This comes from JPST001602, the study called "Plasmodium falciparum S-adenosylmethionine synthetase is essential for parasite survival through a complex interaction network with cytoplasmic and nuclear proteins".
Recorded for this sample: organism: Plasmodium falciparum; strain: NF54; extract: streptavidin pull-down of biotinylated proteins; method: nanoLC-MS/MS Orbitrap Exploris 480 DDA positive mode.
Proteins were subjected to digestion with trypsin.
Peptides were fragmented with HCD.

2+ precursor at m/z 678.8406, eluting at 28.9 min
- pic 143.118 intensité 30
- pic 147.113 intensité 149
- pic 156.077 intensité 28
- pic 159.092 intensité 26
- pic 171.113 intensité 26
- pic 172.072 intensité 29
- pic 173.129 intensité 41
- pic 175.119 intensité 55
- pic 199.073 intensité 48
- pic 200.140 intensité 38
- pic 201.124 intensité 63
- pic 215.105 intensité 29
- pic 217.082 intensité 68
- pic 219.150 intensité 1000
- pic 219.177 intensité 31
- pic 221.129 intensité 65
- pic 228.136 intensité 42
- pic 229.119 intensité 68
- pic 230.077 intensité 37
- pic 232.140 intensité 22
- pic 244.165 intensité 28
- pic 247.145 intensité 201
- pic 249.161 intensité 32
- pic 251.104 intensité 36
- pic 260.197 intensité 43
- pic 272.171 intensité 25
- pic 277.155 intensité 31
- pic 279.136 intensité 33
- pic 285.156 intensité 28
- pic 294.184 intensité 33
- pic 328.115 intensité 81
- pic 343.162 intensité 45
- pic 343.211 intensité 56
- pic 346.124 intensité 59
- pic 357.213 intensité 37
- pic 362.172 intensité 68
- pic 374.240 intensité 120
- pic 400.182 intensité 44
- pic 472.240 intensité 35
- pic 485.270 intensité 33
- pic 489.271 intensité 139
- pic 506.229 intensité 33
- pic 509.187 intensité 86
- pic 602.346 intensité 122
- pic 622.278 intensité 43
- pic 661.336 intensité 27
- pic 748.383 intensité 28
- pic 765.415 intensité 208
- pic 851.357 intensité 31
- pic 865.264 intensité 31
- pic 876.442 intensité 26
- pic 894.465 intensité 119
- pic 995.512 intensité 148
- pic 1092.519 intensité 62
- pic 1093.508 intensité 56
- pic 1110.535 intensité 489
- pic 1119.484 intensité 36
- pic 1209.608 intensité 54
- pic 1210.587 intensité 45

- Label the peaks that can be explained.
  * 219.15 = a2
* 1110.54 = y9
* 765.42 = y6
* 247.15 = b2
* 147.11 = y1
* 995.51 = y8
* 489.27 = y4
* 602.35 = y5
* 374.24 = y3
* 894.47 = y7
* 509.19 = int DTEY
* 328.12 = int DTE-H2O
* 229.12 = int ID
* 217.08 = int DT
* 362.17 = b3
* 201.12 = int ID-CO
* 1092.52 = y9-H2O
* 346.12 = int DTE
* 1093.51 = y9-NH3
* 1209.61 = y10
* 199.07 = int DT-H2O
* 343.16 = int IDN
* 260.20 = y2
* 228.14 = int NI
* 200.14 = int NI-CO
* 230.08 = int DN
* 357.21 = y3-NH3
* 472.24 = y4-NH3
* 506.23 = int YIDN
* 249.16 = int YI-CO
* 277.16 = int YI
* 215.11 = int VD
* 748.38 = y6-NH3
* 876.44 = y7-H2O

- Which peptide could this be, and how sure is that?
  FVDTEYIDNIK
Assignment confidence: 99%
Not ruled out: n/a

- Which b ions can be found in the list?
  b2 and b3.

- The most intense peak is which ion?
  Peak at m/z 219.150, assigned a2: the first 2 residues (FV), charge 1+, minus CO.